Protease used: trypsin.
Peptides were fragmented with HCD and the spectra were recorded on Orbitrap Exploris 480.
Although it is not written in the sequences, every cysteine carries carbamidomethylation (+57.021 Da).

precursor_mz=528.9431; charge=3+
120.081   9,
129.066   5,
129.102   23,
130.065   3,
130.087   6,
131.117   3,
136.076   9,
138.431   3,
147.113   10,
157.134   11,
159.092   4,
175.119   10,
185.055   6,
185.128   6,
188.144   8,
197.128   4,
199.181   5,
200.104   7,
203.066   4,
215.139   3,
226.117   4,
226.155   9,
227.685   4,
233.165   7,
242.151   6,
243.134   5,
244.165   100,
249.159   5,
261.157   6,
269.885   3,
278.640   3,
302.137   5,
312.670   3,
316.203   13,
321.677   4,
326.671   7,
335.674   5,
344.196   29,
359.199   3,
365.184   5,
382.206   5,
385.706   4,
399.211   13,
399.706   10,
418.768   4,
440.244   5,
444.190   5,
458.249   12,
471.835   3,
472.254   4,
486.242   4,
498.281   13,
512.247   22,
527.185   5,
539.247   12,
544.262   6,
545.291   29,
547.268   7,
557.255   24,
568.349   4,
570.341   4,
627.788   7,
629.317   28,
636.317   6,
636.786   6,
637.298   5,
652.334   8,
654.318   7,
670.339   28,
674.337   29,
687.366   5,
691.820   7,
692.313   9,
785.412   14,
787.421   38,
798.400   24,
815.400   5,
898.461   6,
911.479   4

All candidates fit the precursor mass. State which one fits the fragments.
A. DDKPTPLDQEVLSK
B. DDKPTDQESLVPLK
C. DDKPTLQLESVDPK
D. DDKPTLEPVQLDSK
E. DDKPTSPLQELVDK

Option: C; peptide: DDKPTLQLESVDPK. Count the b and y ions that match: 3 for A, 2 for B, 13 for C, 5 for D and 2 for E.

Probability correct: 99%
Matched peaks:
mz,ion
244.165,y2
787.421,y7
674.337,y6
545.291,y5
670.339,b6
557.255,b5
798.400,b7
129.102,y1-H2O
512.247,b9-NH3++
539.247,b5-H2O
458.249,y8++
147.113,y1
399.706,b7++
226.155,y2-H2O
652.334,b6-H2O
326.671,b6-H2O++
898.461,y8-NH3
242.151,internal LQ
130.087,y1-NH3
243.134,internal LE
302.137,internal SVD
335.674,b6++
440.244,y4-H2O
203.066,a2
911.479,b8
197.128,internal TL-H2O
385.706,y7-NH3++
359.199,y3
215.139,internal TL